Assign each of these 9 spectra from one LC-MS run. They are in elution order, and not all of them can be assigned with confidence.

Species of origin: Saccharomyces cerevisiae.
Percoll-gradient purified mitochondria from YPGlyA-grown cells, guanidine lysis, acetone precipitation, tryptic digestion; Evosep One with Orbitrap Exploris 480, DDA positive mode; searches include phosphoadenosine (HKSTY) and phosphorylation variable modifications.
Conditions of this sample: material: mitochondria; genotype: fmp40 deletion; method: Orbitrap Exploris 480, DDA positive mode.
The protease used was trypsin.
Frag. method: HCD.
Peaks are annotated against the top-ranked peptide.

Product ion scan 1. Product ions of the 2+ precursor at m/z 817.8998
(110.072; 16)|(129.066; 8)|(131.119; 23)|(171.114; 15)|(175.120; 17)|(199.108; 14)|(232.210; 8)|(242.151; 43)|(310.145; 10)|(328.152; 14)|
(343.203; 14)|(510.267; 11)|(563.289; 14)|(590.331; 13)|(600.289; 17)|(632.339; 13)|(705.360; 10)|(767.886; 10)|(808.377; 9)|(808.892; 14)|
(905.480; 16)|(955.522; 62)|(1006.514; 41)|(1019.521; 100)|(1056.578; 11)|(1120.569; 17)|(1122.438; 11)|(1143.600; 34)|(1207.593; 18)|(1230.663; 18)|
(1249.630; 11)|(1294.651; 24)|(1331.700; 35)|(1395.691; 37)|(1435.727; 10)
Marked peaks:
175.120 → y1 +R
590.331 → y5
705.360 → y6 +D
905.480 → y8 +TV
1006.514 → y9 +T
1143.600 → y10 +H
199.108 → b2 +TP
328.152 → b3 +E
563.289 → y10-18^2
310.145 → b3-18
171.114 → a2
808.377 → p-18^2
808.892 → p-17^2
110.072 → immonium H
Sequence: TPEYHTTVDLSQSR picked at isotope +1 - 99%
Molecular formula: C69H108N20O26
Bond coverage: 8 of 13
Measured neutral mass: 1633.785 Da (M+1 peak)

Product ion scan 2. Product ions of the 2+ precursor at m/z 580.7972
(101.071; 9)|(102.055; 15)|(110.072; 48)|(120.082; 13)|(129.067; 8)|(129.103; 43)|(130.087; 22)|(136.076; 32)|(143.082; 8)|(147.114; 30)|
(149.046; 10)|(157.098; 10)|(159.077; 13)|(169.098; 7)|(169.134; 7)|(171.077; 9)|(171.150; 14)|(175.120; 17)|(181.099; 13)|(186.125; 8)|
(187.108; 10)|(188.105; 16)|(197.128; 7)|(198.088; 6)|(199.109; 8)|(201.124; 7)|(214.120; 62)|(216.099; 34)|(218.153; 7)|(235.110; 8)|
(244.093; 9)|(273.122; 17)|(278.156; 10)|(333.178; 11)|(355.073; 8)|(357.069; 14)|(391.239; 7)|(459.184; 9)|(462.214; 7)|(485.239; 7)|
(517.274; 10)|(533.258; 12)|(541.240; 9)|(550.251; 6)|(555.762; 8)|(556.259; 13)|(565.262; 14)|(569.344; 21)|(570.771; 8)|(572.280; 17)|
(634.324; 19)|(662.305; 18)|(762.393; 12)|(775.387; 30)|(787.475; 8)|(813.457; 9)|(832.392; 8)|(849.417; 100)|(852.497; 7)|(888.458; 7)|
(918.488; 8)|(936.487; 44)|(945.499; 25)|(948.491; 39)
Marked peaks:
147.114 → y1 +K
218.153 → y2 +A
333.178 → y3 +N(+0.98)
462.214 → y4 +E
533.258 → y5 +A
662.305 → y6 +E
775.387 → y7 +L
888.458 → y8 +L
945.499 → y9 +G
216.099 → b2 +NT
273.122 → b3 +G
129.103 → y1-18
130.087 → y1-17
201.124 → y2-17
198.088 → b2-18
188.105 → a2
572.280 → p-17^2
102.055 → immonium E
Sequence: NTGLLEAEN(+0.98)AK - 98%
Molecular formula: C48H81N13O20
Bond coverage: 9 of 10
Measured neutral mass: 1159.580 Da

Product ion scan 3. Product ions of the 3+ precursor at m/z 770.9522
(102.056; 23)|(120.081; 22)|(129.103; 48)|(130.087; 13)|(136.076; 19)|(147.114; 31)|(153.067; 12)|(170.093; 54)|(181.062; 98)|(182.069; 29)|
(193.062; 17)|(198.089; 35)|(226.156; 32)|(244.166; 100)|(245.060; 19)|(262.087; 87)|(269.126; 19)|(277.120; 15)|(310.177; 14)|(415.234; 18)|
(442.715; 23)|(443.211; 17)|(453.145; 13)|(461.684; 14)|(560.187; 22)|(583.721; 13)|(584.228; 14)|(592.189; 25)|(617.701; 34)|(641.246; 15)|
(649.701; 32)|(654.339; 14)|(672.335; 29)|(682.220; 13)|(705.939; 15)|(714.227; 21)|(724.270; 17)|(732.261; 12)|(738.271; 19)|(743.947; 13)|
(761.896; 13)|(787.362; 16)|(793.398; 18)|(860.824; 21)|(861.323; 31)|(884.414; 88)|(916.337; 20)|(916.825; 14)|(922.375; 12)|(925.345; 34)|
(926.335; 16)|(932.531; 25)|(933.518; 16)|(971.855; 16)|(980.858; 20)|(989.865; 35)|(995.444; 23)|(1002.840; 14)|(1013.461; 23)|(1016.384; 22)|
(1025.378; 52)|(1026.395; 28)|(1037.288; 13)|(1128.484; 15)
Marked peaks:
147.114 → y1 +K
244.166 → y2 +P
415.234 → y4 +GN
672.335 → y6 +EQ
787.362 → y7 +D
884.414 → y8 +P
442.715 → y8^2
1013.461 → y9 +E
1128.484 → y10 +D
860.824 → y14^2
925.345 → y15^2 +E
989.865 → y16^2 +E
1025.378 → y17^2 +A
262.087 → b2 +NM(+15.99)
129.103 → y1-18
130.087 → y1-17
226.156 → y2-18
995.444 → y9-18
916.337 → y15-18^2
916.825 → y15-17^2
980.858 → y16-18^2
1016.384 → y17-18^2
198.089 → b2-64
245.060 → b2-17
269.126 → b3-64
277.120 → EF internal
102.056 → immonium E
120.081 → immonium F
136.076 → immonium Y
861.323 → y14^2 isotope
Sequence: NM(+15.99)AEEFEYDDEPDEQGNPK with a calcium ion in place of two protons (+37.947 Da) (unlocalised) - 90%
Measured neutral mass: 2309.835 Da

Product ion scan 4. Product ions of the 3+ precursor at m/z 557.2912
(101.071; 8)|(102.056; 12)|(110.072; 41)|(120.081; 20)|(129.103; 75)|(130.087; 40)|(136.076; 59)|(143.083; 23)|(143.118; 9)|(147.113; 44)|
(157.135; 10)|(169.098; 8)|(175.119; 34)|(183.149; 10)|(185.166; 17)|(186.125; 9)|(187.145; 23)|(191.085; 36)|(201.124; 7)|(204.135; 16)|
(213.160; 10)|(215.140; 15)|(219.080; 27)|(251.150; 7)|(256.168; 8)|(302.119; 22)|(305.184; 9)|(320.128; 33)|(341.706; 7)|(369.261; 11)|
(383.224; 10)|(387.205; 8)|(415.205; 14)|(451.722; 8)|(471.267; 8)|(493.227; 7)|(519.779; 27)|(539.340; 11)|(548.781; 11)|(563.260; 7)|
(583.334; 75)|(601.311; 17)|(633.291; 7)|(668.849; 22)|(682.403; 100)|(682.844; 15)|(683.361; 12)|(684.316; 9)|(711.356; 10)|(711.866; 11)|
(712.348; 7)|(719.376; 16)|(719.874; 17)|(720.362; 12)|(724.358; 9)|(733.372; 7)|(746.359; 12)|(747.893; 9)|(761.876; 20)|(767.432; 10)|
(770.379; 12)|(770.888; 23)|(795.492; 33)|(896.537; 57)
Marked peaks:
147.113 → y1 +K
204.135 → y2 +G
305.184 → y3 +T
451.722 → y7^2
213.160 → b2 +LV
369.261 → b3 +R
767.432 → b6 +PWD
519.779 → b8^2 +RD
601.311 → b9^2 +Y
682.844 → b10^2 +Y
733.372 → b11^2 +T
761.876 → b12^2 +G
129.103 → y1-18
130.087 → y1-17
186.125 → y2-18
724.358 → b11-18^2
185.166 → a2
136.076 → immonium Y
Sequence: LVRPWDRDYYTGK picked at isotope +1 - 99%
Molecular formula: C77H113N21O21
Bond coverage: 8 of 12
Measured neutral mass: 1668.852 Da (M+1 peak)

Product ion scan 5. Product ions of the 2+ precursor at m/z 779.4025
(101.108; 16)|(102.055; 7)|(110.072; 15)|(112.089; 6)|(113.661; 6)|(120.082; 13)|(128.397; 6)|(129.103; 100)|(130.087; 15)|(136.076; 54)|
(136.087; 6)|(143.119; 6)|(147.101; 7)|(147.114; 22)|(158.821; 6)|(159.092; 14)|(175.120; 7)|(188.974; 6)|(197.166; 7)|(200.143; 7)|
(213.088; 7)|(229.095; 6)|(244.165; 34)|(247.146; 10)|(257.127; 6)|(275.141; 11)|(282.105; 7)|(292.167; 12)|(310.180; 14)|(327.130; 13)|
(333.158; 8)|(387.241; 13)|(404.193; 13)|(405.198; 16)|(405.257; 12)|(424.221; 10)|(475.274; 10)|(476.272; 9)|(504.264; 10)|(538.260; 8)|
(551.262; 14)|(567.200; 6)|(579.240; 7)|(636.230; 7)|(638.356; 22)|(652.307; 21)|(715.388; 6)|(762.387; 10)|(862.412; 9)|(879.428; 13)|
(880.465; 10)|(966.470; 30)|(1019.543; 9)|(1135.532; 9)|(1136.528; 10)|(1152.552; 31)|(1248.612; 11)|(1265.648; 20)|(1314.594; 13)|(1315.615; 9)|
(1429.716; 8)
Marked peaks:
147.114 → y1 +K
310.180 → y2 +Y
424.221 → y3 +N
538.260 → y4 +N
652.307 → y5 +N
879.428 → y7 +NI
966.470 → y8 +S
1152.552 → y9 +W
1265.648 → y10 +L
292.167 → b2 +KY
405.257 → b3 +L
1019.543 → b8
129.103 → y1-18
130.087 → y1-17
862.412 → y7-17
1135.532 → y9-17
1248.612 → y10-17
275.141 → b2-17
387.241 → b3-18
101.108 → a1
229.095 → NN internal
136.076 → immonium Y
159.092 → immonium W
1136.528 → y9-17 isotope
Sequence: KYLWSNINNNYK picked at isotope +1 - 99%
Molecular formula: C72H105N19O20
Bond coverage: 9 of 11
Measured neutral mass: 1556.790 Da (M+1 peak)

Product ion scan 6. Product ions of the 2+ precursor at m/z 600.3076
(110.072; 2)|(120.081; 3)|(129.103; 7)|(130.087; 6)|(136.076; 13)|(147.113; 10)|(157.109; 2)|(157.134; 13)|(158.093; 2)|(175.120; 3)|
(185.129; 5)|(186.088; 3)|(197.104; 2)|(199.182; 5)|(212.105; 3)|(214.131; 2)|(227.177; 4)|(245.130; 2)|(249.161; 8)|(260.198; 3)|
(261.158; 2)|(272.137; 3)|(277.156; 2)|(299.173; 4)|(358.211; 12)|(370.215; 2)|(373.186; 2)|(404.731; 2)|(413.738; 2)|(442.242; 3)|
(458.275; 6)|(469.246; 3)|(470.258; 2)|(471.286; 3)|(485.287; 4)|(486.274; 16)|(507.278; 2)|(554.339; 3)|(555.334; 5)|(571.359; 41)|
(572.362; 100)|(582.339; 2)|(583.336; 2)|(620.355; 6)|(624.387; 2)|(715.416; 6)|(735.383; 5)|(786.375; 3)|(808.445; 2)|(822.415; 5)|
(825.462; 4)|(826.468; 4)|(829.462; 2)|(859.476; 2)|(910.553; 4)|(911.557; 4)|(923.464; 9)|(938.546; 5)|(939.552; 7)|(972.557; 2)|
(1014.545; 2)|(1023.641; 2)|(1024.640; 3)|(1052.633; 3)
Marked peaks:
175.120 → y1 +R
620.355 → y5
735.383 → y6 +N(+0.98)
822.415 → y7 +S
923.464 → y8 +T
277.156 → b2 +LY
157.109 → y1-18
158.093 → y1-17
249.161 → a2
120.081 → immonium F
136.076 → immonium Y
Sequence: LYTSN(+0.98)LQGFR - 80%
Measured neutral mass: 1198.601 Da

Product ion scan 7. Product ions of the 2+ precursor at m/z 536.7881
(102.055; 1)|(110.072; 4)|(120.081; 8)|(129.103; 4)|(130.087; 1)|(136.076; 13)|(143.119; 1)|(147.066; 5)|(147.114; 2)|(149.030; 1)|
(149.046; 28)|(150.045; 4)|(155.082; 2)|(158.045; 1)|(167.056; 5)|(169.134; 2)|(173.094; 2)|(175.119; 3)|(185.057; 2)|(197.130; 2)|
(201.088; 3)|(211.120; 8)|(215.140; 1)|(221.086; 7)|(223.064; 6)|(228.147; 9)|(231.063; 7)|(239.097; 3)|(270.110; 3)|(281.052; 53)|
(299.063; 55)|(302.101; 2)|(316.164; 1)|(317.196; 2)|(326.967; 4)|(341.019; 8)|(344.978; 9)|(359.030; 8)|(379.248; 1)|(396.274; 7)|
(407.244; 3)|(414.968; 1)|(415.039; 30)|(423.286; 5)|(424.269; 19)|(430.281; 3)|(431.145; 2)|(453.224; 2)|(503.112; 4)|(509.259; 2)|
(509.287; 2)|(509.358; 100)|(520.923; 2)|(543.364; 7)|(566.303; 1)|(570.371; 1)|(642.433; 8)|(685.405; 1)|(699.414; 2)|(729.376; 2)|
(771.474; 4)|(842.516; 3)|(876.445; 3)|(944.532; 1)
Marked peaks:
175.119 → y1 +R
317.196 → y3 +AA
430.281 → y4 +L
543.364 → y5 +L
642.433 → y6 +V
771.474 → y7 +E
842.516 → y8 +A
231.063 → b2 +N(+0.98)D
302.101 → b3 +A
431.145 → b4 +E
228.147 → y2-18
102.055 → immonium E
Sequence: N(+0.98)DAEVLLAAR - 90%
Molecular formula: C45H77N13O17
Bond coverage: 7 of 9
Measured neutral mass: 1071.562 Da

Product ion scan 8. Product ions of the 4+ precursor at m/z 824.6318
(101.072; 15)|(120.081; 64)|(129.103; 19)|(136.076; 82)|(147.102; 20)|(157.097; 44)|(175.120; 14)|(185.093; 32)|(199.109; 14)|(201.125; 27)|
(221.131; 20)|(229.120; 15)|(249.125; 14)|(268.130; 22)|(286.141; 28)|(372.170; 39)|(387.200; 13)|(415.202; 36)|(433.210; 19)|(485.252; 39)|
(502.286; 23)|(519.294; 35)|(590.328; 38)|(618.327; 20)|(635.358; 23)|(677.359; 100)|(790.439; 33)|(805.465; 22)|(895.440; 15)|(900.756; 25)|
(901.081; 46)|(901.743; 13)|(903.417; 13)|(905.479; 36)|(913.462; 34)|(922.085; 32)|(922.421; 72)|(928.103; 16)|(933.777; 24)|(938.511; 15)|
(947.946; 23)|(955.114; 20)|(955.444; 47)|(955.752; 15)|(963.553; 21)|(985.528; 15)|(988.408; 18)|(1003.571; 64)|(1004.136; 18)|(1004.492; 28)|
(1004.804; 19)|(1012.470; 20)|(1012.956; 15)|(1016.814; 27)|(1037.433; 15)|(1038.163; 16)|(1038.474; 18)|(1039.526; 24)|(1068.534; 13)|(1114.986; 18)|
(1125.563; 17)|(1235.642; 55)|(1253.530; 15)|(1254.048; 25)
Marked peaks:
175.120 → y1 +R
519.294 → y5
590.328 → y6 +A
677.359 → y7 +S
790.439 → y8 +I
905.479 → y9 +D
1068.534 → y10 +Y
1125.563 → y11 +G
922.085 → y27^3
955.114 → y28^3 +V
1004.136 → y29^3 +F
185.093 → b2 +SP
286.141 → b3 +T
433.210 → b4 +F
1253.530 → b24^2
268.130 → b3-18
415.202 → b4-18
903.417 → b18-18^2
157.097 → a2
120.081 → immonium F
136.076 → immonium Y
922.421 → y27^3 isotope
955.444 → y28^3 isotope
Sequence: SPTFVGDLTM(+15.99)AHEGIVGGAEFGYDISAGSISR with a calcium ion in place of two protons (+37.947 Da); the site is not settled - 40%
Measured neutral mass: 3294.498 Da

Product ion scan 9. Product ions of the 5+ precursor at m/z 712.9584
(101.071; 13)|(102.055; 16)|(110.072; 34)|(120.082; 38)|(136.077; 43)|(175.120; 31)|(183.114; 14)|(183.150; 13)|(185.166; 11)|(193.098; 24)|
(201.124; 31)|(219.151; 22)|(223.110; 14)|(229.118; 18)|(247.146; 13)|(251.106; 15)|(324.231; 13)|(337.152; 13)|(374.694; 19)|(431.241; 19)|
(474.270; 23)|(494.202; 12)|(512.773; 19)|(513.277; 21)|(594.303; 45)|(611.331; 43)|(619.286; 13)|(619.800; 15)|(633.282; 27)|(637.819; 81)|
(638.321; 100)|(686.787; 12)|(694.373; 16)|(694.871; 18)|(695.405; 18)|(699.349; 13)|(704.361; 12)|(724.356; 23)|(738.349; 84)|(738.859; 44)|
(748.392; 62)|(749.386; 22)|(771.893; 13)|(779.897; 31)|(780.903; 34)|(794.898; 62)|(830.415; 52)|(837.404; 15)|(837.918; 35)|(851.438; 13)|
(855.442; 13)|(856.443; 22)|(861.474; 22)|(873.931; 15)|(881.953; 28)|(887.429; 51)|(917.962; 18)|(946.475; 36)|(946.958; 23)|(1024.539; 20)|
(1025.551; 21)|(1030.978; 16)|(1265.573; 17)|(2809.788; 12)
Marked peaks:
175.120 → y1 +R
474.270 → y4 +ALD
611.331 → y5 +H
748.392 → y6 +H
374.694 → y6^2
861.474 → y7 +I
431.241 → y7^2
1024.539 → y8 +Y
512.773 → y8^2
594.303 → y9^2 +Y
637.819 → y10^2 +S
694.373 → y11^2 +I
779.897 → y13^2 +GN
837.404 → y14^2 +D
1265.573 → b11
633.282 → b11^2
738.349 → b13^2 +PI
794.898 → b14^2 +I
830.415 → b15^2 +A
887.429 → b16^2 +N
494.202 → b5-18
183.114 → IS-18 internal
201.124 → IS internal
223.110 → SY-28 internal
229.118 → LD internal
251.106 → SY internal
324.231 → PII internal
102.055 → immonium E
110.072 → immonium H
136.077 → immonium Y
513.277 → y8^2 isotope
638.321 → y10^2 isotope
694.871 → y11^2 isotope
1025.551 → y8 isotope
Sequence: N(+0.98)GTHTLM(+15.99)ELNHPIIANLDGNISYYIHHALDR picked at isotope +1 - 85%
Molecular formula: C156H239N45O49S
Bond coverage: 16 of 30
Measured neutral mass: 3559.756 Da (M+1 peak)